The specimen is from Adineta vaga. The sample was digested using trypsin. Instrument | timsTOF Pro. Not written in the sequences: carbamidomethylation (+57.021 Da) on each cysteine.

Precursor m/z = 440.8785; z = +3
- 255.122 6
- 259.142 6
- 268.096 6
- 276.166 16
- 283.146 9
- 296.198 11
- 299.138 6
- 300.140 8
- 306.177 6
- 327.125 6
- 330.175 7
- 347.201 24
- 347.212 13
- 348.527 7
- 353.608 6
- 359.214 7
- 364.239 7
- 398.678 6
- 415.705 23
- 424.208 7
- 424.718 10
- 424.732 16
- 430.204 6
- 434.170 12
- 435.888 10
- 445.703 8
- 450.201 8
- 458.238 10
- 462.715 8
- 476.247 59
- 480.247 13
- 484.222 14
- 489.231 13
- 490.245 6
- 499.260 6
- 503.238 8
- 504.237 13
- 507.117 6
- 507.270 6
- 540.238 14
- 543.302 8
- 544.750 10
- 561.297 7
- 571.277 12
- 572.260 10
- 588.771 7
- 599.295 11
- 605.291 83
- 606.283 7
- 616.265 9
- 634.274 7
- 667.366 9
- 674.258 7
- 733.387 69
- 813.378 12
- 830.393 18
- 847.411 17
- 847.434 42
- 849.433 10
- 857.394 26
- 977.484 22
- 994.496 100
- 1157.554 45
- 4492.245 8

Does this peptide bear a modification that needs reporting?
Nope.

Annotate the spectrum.
276.166 [y2], 347.201 [y3], 476.247 [y4], 605.291 [y5], 733.387 [y6], 847.434 [y7], 283.146 [y7+++], 994.496 [y8], 1157.554 [y9], 259.142 [y2-NH3], 330.175 [y3-NH3], 458.238 [y4-H2O], 830.393 [y7-NH3], 415.705 [y7-NH3++], 977.484 [y8-NH3], 489.231 [y8-NH3++], 299.138 [a2]

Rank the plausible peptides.
1. YYFNKEEATR - 99%